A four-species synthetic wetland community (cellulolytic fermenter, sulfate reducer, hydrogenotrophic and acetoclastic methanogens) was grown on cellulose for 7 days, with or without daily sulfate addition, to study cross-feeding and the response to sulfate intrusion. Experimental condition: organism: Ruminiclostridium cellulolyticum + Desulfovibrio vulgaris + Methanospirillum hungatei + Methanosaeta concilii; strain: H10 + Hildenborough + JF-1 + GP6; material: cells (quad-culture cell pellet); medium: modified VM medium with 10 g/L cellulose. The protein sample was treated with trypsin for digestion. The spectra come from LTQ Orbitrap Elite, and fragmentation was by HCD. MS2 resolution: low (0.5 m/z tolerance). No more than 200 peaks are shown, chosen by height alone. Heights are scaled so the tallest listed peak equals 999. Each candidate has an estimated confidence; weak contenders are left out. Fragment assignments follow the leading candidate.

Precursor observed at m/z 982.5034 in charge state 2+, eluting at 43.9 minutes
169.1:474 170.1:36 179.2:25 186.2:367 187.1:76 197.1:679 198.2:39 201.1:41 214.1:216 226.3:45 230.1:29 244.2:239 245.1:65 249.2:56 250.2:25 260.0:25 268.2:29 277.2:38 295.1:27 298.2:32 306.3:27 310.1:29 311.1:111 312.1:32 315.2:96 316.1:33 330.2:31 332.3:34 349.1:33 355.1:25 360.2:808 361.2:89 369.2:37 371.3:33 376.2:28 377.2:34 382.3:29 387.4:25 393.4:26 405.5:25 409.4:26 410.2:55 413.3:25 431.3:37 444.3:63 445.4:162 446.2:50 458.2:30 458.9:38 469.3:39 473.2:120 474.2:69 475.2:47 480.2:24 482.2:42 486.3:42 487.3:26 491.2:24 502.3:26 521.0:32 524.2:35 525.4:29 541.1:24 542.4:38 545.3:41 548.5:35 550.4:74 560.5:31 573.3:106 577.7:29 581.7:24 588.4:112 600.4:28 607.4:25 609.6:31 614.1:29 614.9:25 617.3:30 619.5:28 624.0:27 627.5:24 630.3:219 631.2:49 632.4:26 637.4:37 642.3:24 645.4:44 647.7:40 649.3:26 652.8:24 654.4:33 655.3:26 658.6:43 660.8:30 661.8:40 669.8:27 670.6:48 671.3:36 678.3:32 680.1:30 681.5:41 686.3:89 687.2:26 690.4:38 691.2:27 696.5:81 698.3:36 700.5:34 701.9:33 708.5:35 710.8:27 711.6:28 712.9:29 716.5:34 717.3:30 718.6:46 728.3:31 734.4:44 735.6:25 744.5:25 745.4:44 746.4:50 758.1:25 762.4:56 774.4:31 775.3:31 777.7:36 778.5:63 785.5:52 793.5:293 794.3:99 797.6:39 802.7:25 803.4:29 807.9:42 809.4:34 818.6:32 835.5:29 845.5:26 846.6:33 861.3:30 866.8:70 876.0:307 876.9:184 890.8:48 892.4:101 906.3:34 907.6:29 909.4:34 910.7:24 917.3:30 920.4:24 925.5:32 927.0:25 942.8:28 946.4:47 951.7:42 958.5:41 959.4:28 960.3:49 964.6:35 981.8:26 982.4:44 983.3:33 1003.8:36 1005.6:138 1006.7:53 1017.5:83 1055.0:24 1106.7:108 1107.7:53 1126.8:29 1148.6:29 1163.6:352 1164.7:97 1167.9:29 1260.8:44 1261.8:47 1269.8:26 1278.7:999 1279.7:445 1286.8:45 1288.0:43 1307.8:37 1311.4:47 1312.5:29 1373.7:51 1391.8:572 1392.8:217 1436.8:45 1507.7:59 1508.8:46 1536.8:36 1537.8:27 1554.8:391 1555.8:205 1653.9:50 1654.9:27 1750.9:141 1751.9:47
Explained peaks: 244.2 y2 +PK | 315.2 y3 +A | 444.3 y4 +E | 630.3 y6 +GE | 793.5 y7 +Y | 892.4 y8 +V | 1005.6 y9 +L | 1106.7 y10 +T | 1163.6 y11 +G | 1278.7 y12 +D | 1391.8 y13 +L | 696.5 y13(2+) | 1554.8 y14 +Y | 1653.9 y15 +V | 1750.9 y16 +P | 876.0 y16(2+) | 214.1 b2 +NV | 311.1 b3 +P | 410.2 b4 +V | 686.3 b6 +YL | 298.2 y3-17 | 1536.8 y14-18 | 197.1 b2-17 | 186.2 a2 | 382.3 a4 | 573.3 y5 or b5 | 631.2 y6 isotope | 687.2 b6 isotope | 794.3 y7 isotope | 1006.7 y9 isotope | 1107.7 y10 isotope | 1164.7 y11 isotope | 1279.7 y12 isotope | 1392.8 y13 isotope | 1555.8 y14 isotope | 1654.9 y15 isotope | 1751.9 y16 isotope
ID: NVPVYLDGTLVYGEEAPK
Est. probability: 99%
Lower-ranked matches: nothing close
Monoisotopic mass: 1962.9939 Da
Share of listed intensity explained: 49%
Backbone bonds with an ion: 14 of 17
Precursor neutral mass: 1962.992 Da